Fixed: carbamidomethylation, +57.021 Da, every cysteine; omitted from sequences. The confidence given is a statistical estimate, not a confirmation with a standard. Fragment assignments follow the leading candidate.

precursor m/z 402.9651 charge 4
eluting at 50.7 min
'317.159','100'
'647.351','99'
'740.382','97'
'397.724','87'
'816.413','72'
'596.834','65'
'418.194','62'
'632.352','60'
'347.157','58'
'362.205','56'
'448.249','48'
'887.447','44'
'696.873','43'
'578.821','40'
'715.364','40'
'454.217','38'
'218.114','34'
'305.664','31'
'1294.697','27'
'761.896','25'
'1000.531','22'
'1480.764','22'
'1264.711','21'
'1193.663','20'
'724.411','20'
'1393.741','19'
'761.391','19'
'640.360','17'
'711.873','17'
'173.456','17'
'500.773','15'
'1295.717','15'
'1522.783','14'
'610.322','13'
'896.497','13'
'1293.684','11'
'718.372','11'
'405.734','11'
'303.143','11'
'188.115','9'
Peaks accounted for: 188.115 (z2), 218.114 (c2), 305.664 (z5++), 317.159 (z3), 347.157 (c3), 362.205 (z6++), 397.724 (z7++), 418.194 (c4), 448.249 (z8++), 454.217 (z4), 578.821 (c11++), 596.834 (z11++), 610.322 (z5), 632.352 (z12++), 647.351 (c12++), 696.873 (z13++), 711.873 (c13++), 715.364 (c7), 724.411 (z6+H), 740.382 (c14++), 761.391 (z14++), 761.896 (z14++ isotope), 816.413 (c8), 887.447 (c9), 896.497 (z8+H), 1000.531 (c10), 1193.663 (z11+H), 1264.711 (z12+H), 1293.684 (c12), 1393.741 (z13+H), 1522.783 (z14+H)
Candidate: AEEATPVTALRHEGK [confident]
PTMs: none
Formula: C68H113N21O24
Mass error: +2.8 ppm
Bonds covered: 12 of 14
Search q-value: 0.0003
Neutral mass: 1607.831 Da
Order taken from the database: T5-V7

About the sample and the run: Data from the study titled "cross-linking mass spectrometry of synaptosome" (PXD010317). This one is from Mus musculus. Digestion of the proteins employed trypsin. Spectra were recorded on LTQ Orbitrap Elite using ETD fragmentation.